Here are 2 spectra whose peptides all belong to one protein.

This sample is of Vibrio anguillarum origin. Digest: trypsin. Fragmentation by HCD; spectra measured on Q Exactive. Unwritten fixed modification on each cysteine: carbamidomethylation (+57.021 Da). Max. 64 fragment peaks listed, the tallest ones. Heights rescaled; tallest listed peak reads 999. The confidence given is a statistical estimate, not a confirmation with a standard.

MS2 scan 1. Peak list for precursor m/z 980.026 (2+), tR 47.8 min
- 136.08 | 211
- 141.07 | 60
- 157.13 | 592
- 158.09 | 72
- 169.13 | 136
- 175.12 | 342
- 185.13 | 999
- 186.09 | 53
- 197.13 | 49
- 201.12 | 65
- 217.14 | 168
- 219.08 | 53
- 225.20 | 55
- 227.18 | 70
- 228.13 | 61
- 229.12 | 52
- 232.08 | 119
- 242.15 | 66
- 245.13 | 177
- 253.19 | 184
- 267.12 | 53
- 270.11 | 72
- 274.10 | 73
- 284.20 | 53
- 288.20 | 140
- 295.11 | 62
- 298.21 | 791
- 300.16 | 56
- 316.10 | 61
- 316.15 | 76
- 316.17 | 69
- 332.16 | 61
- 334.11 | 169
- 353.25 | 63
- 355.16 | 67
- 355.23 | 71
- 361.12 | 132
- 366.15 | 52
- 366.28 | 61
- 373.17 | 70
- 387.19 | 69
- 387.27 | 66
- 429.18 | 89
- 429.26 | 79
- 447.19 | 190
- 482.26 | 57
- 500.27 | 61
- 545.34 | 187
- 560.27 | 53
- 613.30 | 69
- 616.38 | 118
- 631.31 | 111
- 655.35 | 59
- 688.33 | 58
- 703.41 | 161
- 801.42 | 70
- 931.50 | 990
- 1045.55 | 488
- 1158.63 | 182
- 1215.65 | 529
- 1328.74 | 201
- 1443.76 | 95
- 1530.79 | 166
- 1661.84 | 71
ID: AILMSDLGLNPMSAGTVIR (secure, 99%)
Identified fragments:
- b2+, 185.13
- y9+, 931.50
- b3+, 298.21
- a2+, 157.13
- y12+, 1215.65
- y10+, 1045.55
- y1+, 175.12
- y13+, 1328.74
- int(LMSD), 447.19
- y5+, 545.34
- y11+, 1158.63
- int(LM), 245.13
- int(MSD), 334.11
- int(LM-CO), 217.14
- y15+, 1530.79
- y7+, 703.41
- y2+, 288.20
- y6+, 616.38
- b6+, 631.31
- y14+, 1443.76
- b4+, 429.26
- int(SDL), 316.15
- y1-NH3+, 158.09
- y16+, 1661.84
- int(IL), 227.18
- int(SDLG), 373.17
- b8+, 801.42
- b6-H2O+, 613.30
- y3+, 387.27
- int(TV), 201.12
- int(LMS), 332.16
- int(MSD-H2O), 316.10
- int(LN), 228.13
- int(MS), 219.08
- int(LGL), 284.20
- int(DL), 229.12

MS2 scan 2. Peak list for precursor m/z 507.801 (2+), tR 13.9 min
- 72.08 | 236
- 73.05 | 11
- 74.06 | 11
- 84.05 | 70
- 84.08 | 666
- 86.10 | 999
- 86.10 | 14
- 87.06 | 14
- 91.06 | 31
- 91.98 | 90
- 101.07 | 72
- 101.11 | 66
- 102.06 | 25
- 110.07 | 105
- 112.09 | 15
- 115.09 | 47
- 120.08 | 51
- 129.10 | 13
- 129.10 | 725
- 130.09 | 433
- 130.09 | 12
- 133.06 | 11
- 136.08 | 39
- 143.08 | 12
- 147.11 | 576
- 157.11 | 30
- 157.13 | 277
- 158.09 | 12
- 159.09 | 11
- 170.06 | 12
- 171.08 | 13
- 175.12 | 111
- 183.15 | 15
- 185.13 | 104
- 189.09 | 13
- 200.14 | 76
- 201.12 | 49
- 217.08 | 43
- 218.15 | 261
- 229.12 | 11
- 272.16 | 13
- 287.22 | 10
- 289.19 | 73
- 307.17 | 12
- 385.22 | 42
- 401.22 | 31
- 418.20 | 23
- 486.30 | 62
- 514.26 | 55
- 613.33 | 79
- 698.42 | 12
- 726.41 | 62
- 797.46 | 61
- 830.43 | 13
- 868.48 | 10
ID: RIDEVLAAK (secure, 99%)
Identified fragments:
- Imm-L/I, 86.10
- y1-H2O+, 129.10
- Imm-K-NH3, 84.08
- y1+, 147.11
- y1-NH3+, 130.09
- int(LA-CO), 157.13
- y2+, 218.15
- Imm-V, 72.08
- int(LA), 185.13
- b5+, 613.33
- y2-H2O+, 200.14
- y3+, 289.19
- Imm-E-H2O, 84.05
- Imm-K, 101.11
- b6+, 726.41
- b7+, 797.46
- b4+, 514.26
- y2-NH3+, 201.12
- int(AA-CO), 115.09
- b3+, 385.22
- Imm-E, 102.06
- Imm-R-NH3, 112.09
- y3-NH3+, 272.16
- int(AA), 143.08
- a6+, 698.42
- b5++, 307.17
- int(ID), 229.12
- b8+, 868.48

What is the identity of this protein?
Ribosome-recycling factor (frr, A0A191W5U5).

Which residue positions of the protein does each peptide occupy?
AILMSDLGLNPMSAGTVIR (81-99), RIDEVLAAK (170-178).

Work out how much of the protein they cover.
28 of 185 residues; coverage 15%.